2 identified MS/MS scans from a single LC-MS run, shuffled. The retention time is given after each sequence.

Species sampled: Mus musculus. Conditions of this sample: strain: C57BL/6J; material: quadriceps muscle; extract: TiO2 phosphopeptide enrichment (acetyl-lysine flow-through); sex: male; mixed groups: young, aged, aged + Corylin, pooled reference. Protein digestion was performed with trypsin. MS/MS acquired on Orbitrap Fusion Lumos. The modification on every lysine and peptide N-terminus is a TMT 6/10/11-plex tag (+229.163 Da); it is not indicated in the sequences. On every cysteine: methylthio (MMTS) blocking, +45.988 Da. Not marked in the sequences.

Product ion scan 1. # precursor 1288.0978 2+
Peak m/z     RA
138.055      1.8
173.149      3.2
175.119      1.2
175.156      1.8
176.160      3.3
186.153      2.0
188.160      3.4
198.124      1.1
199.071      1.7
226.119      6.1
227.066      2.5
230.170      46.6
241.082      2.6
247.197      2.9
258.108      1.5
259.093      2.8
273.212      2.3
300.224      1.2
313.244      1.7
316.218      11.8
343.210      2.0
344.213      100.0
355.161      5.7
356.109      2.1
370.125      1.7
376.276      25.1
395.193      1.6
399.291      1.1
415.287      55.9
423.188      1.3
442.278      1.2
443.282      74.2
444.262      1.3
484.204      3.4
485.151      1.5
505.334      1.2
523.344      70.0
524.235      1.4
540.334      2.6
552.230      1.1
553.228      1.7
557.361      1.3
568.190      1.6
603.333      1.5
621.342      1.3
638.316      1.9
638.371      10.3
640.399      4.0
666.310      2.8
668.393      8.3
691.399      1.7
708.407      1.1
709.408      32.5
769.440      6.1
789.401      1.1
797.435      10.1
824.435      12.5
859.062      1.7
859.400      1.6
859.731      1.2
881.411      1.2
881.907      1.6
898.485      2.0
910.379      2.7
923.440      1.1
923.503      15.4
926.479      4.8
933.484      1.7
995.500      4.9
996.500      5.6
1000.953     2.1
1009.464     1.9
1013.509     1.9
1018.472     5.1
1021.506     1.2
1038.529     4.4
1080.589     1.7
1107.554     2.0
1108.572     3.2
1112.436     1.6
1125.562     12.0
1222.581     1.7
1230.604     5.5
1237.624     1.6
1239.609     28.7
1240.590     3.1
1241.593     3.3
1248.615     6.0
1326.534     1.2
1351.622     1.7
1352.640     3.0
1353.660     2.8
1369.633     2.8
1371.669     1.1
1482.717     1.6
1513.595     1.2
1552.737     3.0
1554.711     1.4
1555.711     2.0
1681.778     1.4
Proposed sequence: NVPQEES[Phospho]LEDSDVDADFK [very strong, 99%]
Ion assignments: 376.276 [y(1)] | 523.344 [y(2)] | 638.371 [y(3)] | 709.408 [y(4)] | 824.435 [y(5)] | 923.503 [y(6)] | 1038.529 [y(7)] | 1125.562 [y(8)] | 1240.590 [y(9)] | 1369.633 [y(10)] | 1482.717 [y(11)] | 344.213 [b(1)] | 443.282 [b(2)] | 540.334 [b(3)] | 668.393 [b(4)] | 797.435 [b(5)] | 926.479 [b(6)] | 505.334 [y(2)-H2O] | 621.342 [y(3)-NH3] | 691.399 [y(4)-H2O] | 1021.506 [y(7)-NH3] | 1107.554 [y(8)-H2O] | 1222.581 [y(9)-H2O] | 1351.622 [y(10)-H2O] | 995.500 [b(7)-H3PO4] | 1237.624 [b(9)-H3PO4] | 1554.711 [b(12)-H3PO4] | 316.218 [a(1)] | 415.287 [a(2)] | 640.399 [a(4)] | 769.440 [a(5)] | 898.485 [a(6)] | 198.124 [internal PQ-CO] | 226.119 [internal PQ] | 241.082 [internal EE-H2O] | 258.108 [internal QE] | 259.093 [internal EE] | 355.161 [internal PQE] | 484.204 [internal PQEE] | 230.170 [tag ion] | 996.500 [b(7)-H3PO4 M+1] | 1241.593 [y(9) M+1] | 1555.711 [b(12)-H3PO4 M+1]
Elution time: 56.5 minutes

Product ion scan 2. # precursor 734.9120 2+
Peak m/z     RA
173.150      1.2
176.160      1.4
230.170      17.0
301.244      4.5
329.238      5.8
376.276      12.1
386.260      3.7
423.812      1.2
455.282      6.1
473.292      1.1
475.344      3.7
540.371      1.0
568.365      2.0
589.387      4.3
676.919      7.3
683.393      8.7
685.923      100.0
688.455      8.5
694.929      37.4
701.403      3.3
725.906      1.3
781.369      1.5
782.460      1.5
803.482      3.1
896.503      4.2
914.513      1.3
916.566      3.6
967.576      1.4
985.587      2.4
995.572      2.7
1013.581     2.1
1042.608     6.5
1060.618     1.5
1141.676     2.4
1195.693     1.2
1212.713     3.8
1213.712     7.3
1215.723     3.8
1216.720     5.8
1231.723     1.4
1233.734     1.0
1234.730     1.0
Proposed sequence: VGS[Phospho]LDVNVK [very strong, 99%]
Ion assignments: 376.276 [y(1)] | 475.344 [y(2)] | 589.387 [y(3)] | 688.455 [y(4)] | 803.482 [y(5)] | 916.566 [y(6)] | 329.238 [b(1)] | 386.260 [b(2)] | 781.369 [b(5)] | 985.587 [y(7)-H3PO4] | 1042.608 [y(8)-H3PO4] | 455.282 [b(3)-H3PO4] | 568.365 [b(4)-H3PO4] | 683.393 [b(5)-H3PO4] | 782.460 [b(6)-H3PO4] | 896.503 [b(7)-H3PO4] | 995.572 [b(8)-H3PO4] | 301.244 [a(1)] | 685.923 [precursor-H3PO4 2+] | 725.906 [precursor-H2O 2+] | 230.170 [tag ion]
Elution time: 52.8 minutes